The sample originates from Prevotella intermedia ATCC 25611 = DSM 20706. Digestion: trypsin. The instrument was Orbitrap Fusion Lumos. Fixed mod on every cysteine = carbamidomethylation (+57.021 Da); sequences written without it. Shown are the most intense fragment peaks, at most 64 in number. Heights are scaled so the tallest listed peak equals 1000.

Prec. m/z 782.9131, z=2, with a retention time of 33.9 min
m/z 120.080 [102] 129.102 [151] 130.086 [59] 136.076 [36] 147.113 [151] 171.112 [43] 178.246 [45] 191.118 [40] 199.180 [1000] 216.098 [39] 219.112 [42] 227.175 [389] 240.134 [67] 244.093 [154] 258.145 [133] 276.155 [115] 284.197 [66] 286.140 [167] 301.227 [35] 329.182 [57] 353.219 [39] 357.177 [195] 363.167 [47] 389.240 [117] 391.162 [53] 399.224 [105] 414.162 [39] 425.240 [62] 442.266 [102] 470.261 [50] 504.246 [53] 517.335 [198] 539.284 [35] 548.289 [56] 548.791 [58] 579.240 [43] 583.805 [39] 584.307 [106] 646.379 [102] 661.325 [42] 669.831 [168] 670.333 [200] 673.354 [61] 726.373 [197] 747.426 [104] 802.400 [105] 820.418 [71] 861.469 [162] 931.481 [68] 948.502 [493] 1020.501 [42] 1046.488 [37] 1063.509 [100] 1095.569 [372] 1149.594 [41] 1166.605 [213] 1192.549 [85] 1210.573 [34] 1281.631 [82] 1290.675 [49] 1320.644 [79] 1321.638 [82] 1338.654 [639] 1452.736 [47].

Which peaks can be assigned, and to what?
199.18 = a(2); 1338.65 = y(12); 948.50 = y(8); 227.18 = b(2); 1095.57 = y(9); 1166.61 = y(10); 670.33 = y(12)^2+i; 517.34 = y(4); 726.37 = y(13)^2; 357.18 = internal LGDA; 669.83 = y(12)^2; 286.14 = internal LGD; 861.47 = y(7); 244.09 = internal GDA; 129.10 = y(1)-H2O; 147.11 = y(1); 258.15 = y(2)-H2O; 389.24 = y(3); 276.16 = y(2); 399.22 = b(4); 747.43 = y(6); 442.27 = a(5); 120.08 = immonium F; 646.38 = y(5); 1281.63 = y(11); 1321.64 = y(12)-NH3; 1320.64 = y(12)-H2O; 931.48 = y(8)-NH3; 284.20 = b(3); 130.09 = y(1)-NH3; 548.79 = y(9)^2+i; 548.29 = y(9)^2; 391.16 = internal GDAF; 470.26 = b(5); 171.11 = internal LG; 219.11 = internal AF; 191.12 = internal AF-CO; 583.81 = y(10)^2; 216.10 = internal NT; 539.28 = y(9)-H2O^2

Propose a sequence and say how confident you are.
- LLGDAFSNTEKLEK (99%)

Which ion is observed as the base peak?
That's a(2) at m/z 199.180, in other words the first 2 residues (LL), charge 1+, minus CO.

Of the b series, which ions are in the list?
b2, b3, b4 and b5.

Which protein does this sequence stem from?
Leucine rich repeat protein (CTM59_10865, A0A2M8TIG9), residues 201 to 214 (not unique: other genes encoding it, 5).

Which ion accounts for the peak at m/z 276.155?
The identity of the m/z 276.155 peak is y(2): the last 2 residues (EK), charge 1+.